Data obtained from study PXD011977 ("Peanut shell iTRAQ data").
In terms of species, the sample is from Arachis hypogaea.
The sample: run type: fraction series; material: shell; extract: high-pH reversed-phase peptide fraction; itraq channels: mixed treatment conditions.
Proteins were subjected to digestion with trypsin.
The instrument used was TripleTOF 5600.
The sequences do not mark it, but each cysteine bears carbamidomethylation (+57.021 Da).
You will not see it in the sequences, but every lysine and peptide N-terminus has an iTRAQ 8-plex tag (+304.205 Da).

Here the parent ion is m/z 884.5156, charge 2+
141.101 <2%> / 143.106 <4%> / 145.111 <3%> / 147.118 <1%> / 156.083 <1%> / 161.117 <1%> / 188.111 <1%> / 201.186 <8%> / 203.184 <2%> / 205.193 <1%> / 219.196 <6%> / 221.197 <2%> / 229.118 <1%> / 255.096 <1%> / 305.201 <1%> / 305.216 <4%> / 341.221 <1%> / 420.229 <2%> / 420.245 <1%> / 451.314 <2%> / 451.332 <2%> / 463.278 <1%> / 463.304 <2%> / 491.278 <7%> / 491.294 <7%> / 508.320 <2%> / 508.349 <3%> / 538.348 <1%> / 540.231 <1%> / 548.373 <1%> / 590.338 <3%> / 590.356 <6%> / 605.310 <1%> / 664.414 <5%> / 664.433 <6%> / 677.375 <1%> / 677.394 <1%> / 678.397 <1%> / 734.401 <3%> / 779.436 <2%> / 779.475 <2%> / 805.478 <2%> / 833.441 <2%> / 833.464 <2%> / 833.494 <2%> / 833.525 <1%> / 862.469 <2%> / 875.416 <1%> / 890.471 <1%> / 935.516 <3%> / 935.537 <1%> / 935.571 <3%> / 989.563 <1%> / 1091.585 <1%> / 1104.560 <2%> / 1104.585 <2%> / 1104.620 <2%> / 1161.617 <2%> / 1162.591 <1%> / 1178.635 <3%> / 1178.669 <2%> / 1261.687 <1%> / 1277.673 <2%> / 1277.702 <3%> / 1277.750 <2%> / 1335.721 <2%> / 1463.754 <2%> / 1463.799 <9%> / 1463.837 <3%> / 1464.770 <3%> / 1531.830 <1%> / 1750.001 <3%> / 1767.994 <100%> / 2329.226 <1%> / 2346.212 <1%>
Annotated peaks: 451.314 y1 | 508.349 y2 | 664.433 y4 | 935.537 y7 | 1178.669 y10 | 1277.750 y11 | 491.294 b1 | 590.356 b2 | 677.394 b3 | 734.401 b4 | 833.494 b5 | 989.563 b7 | 1104.585 b8 | 1161.617 b9 | 463.304 a1
Call: WVSGVGVDGVGK
ID confidence: 0.99
Modifications: only the fixed ones; Formula: C66[13C]14H130N20[15N]2O22; Calculated mass: 1767.0140 Da; Matched intensity: 15%; Bonds covered: 10 of 11; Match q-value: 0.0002; Source protein: Ribulose bisphosphate carboxylase/oxygenase activase, chloroplastic (Ahy_B07g087748, A0A444YCV9); Protein positions: 401-412; Taxon: Arachis hypogaea; Measured neutral mass: 1767.017 Da